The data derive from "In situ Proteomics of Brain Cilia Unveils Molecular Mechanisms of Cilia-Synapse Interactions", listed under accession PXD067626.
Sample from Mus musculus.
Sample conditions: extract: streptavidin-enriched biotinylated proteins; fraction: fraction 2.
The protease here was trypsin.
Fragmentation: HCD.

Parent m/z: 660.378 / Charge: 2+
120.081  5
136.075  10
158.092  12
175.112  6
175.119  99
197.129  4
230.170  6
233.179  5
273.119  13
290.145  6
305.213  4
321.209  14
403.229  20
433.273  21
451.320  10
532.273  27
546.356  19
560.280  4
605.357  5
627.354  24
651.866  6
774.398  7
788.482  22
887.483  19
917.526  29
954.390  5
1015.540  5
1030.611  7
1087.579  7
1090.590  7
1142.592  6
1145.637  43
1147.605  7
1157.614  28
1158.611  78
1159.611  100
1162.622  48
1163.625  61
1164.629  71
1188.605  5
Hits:
1) [+304.2071]-QLLEELDR | secure, 99%
Mods: a TMTpro tag on the N-terminus
Chemical formula: C51[13C]7H99N13[15N]2O19
Backbone bonds with an ion: 6 of 7
Neutral mass: 1318.741 Da
Assignments: y1+ (175.12), b7+ (1145.64), b5+ (917.53), y4+ (532.27), b4+ (788.48), b1+ (433.27), y3+ (403.23), y7+ (887.48), b2+ (546.36), y2-NH3+ (273.12), y1-NH3+ (158.09), y6+ (774.40), b6+ (1030.61), y2+ (290.15), prec-NH3++ (651.87), tag ion (305.21)